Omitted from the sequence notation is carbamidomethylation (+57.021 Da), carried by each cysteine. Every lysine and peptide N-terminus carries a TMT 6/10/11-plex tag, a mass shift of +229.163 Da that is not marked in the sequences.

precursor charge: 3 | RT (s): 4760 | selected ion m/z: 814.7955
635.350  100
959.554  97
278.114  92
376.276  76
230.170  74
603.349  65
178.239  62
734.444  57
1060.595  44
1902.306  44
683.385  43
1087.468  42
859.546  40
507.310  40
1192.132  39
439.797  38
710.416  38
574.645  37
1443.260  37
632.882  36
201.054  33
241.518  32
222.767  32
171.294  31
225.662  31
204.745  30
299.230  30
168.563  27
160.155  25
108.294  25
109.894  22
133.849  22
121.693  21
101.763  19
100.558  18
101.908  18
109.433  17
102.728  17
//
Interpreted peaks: 230.170 [cleaved tag], 376.276 [y1], 635.350 [b7++], 683.385 [b8-NH3++], 734.444 [y5], 959.554 [y7], 1060.595 [y8]
Proposed peptides:
#1 KGVYM(+15.99)TDITPQGVAMK, 0.90
Modifications: oxidation on M5
Matched intensity: 32%
Bonds covered: 5 of 15
Source protein: PDZ domain-containing protein (PDZK1, A0ABI7ZKX1)
Protein positions: 231-246
Organism: Felis catus
Residues the ladder does not order: K1-D7, P10-Q11, G12-M15

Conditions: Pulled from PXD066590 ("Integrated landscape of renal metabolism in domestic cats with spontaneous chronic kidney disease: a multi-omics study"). The sample comes from Felis catus. The sample: material: kidney medulla. Protease used: trypsin. The instrument used was Orbitrap Fusion Lumos.